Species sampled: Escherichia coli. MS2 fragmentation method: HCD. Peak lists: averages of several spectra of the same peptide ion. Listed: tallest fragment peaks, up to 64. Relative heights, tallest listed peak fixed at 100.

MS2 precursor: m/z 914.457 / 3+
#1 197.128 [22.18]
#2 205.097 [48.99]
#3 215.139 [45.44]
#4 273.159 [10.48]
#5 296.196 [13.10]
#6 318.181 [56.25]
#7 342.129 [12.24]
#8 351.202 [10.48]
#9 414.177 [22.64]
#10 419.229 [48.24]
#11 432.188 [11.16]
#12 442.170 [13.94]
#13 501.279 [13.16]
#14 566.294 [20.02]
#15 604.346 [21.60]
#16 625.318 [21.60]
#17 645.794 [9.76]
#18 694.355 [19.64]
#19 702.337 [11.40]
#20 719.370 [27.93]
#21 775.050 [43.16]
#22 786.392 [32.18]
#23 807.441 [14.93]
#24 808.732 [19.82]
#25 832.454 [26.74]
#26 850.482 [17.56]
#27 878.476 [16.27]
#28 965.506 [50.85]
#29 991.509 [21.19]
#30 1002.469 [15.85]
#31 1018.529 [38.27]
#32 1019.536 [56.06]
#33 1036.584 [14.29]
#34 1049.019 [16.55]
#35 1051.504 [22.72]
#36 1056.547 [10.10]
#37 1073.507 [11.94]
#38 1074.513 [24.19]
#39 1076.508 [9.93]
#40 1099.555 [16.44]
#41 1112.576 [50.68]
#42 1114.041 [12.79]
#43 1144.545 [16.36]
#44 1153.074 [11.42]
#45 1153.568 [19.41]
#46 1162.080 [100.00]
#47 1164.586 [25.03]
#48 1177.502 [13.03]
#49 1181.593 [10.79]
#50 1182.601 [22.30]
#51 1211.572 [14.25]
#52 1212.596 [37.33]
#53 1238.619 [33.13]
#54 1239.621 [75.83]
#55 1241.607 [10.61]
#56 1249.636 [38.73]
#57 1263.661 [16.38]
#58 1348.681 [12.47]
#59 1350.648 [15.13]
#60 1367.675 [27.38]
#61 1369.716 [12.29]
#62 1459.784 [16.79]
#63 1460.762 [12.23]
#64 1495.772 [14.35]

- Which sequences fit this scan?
  GFITPEDGSKDVFVHFSAIQTNGFK (99%)

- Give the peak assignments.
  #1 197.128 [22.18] internal IT-H2O
#2 205.097 [48.99] b(2)
#3 215.139 [45.44] internal IT
#4 273.159 [10.48] internal GSK
#5 296.196 [13.10] ?
#6 318.181 [56.25] b(3)
#7 342.129 [12.24] internal PED
#8 351.202 [10.48] y(3)
#9 414.177 [22.64] ?
#10 419.229 [48.24] b(4)
#11 432.188 [11.16] ?
#12 442.170 [13.94] ?
#13 501.279 [13.16] ?
#14 566.294 [20.02] y(5)
#15 604.346 [21.60] ?
#16 625.318 [21.60] y(11)²⁺
#17 645.794 [9.76] ?
#18 694.355 [19.64] y(6)
#19 702.337 [11.40] ?
#20 719.370 [27.93] ?
#21 775.050 [43.16] ?
#22 786.392 [32.18] ?
#23 807.441 [14.93] y(7)
#24 808.732 [19.82] y(22)³⁺
#25 832.454 [26.74] ?
#26 850.482 [17.56] ?
#27 878.476 [16.27] y(8)
#28 965.506 [50.85] y(9)
#29 991.509 [21.19] y(18)²⁺
#30 1002.469 [15.85] ?
#31 1018.529 [38.27] ?
#32 1019.536 [56.06] ?
#33 1036.584 [14.29] ?
#34 1049.019 [16.55] y(19)²⁺
#35 1051.504 [22.72] ?
#36 1056.547 [10.10] ?
#37 1073.507 [11.94] ?
#38 1074.513 [24.19] ?
#39 1076.508 [9.93] ?
#40 1099.555 [16.44] ?
#41 1112.576 [50.68] y(10)
#42 1114.041 [12.79] ?
#43 1144.545 [16.36] ?
#44 1153.074 [11.42] y(21)-H2O²⁺
#45 1153.568 [19.41] y(21)-NH3²⁺
#46 1162.080 [100.00] y(21)²⁺
#47 1164.586 [25.03] ?
#48 1177.502 [13.03] ?
#49 1181.593 [10.79] ?
#50 1182.601 [22.30] ?
#51 1211.572 [14.25] ?
#52 1212.596 [37.33] y(22)²⁺
#53 1238.619 [33.13] ?
#54 1239.621 [75.83] ?
#55 1241.607 [10.61] ?
#56 1249.636 [38.73] y(11)
#57 1263.661 [16.38] ?
#58 1348.681 [12.47] ?
#59 1350.648 [15.13] ?
#60 1367.675 [27.38] ?
#61 1369.716 [12.29] ?
#62 1459.784 [16.79] ?
#63 1460.762 [12.23] ?
#64 1495.772 [14.35] y(13)